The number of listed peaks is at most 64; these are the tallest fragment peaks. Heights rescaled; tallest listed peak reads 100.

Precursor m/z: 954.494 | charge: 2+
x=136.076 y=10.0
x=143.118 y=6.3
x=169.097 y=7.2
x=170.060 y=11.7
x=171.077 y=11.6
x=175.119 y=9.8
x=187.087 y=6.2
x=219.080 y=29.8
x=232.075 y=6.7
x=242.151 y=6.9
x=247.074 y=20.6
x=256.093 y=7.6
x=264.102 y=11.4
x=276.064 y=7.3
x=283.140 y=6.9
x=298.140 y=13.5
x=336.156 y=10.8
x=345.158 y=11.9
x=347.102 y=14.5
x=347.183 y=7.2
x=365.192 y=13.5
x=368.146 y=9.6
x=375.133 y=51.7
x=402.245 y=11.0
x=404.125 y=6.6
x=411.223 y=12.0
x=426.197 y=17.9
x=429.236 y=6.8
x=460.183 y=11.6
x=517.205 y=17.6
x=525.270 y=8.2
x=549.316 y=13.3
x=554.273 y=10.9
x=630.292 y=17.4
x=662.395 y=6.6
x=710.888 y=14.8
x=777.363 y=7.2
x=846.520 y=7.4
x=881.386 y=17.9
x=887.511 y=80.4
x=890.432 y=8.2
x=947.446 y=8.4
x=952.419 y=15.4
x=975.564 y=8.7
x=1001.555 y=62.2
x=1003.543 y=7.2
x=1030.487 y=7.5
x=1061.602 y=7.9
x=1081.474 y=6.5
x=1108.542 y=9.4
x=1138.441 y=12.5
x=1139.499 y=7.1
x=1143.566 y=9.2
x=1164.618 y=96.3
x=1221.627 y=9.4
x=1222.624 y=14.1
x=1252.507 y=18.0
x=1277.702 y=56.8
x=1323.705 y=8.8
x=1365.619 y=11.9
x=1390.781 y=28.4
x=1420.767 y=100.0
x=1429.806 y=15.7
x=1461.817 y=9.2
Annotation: 175.119 [y1]; 402.245 [y3]; 549.316 [y4]; 662.395 [y5]; 887.511 [y7]; 1001.555 [y8]; 1164.618 [y9]; 1277.702 [y10]; 1390.781 [y11]; 1461.817 [y12]; 517.205 [b5]; 630.292 [b6]; 143.118 [a2]; 345.158 [C(+57.02)AL internal]; 347.102 [DC(+57.02)A internal]; 136.076 [immonium Y]
First choice: GIDC(+57.02)ALLYNPQLFQVR at M+1 (prob. 0.90)
Elemental formula: C86H135N23O24S
Theoretical neutral mass: 1905.9771 Da
Share of listed intensity explained: 41%

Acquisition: The sample is from Segatella baroniae B14. Sample details: strain: B14; material: cells; medium: M2-B. Protease: trypsin. The mass spectrometer used was Q Exactive HF, with HCD as the fragmentation method.